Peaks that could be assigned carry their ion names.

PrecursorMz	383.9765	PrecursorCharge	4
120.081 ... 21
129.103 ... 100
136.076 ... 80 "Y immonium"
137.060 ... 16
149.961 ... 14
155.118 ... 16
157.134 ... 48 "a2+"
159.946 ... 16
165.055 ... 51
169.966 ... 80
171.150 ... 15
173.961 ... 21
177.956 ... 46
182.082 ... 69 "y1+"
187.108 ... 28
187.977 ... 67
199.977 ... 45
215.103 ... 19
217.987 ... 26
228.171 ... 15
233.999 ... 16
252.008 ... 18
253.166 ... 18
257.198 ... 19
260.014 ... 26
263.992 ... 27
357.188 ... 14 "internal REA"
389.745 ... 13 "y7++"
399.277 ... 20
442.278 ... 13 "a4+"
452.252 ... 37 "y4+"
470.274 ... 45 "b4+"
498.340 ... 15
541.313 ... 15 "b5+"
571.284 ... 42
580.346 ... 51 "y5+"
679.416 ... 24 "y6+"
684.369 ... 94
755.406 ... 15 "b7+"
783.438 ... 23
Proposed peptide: ALREAVDVVKKAAY (prob. 0.99)
Modifications: none; Elemental formula: C69H117N19O20; Theoretical neutral mass: 1531.8722 Da; Bonds covered: 7 of 13; Source protein: Large ribosomal subunit protein uL1 (rplA, A0A0K2G9K8); Residues: 18-31; Order not fixed by the main ion series: A1-E4, V6-D7, K11-A13

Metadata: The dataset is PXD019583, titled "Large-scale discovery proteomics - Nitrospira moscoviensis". The sample originates from Nitrospira moscoviensis. Recorded for this sample: strain: M-1; genome: NZ_CP011801.1; material: cells; medium: NOB mineral salts medium with nitrite; setting: membrane bioreactor, steady state; extract: membrane protein fraction (DDM solubilised). Cleaved with chymotrypsin. Instrument = Q Exactive.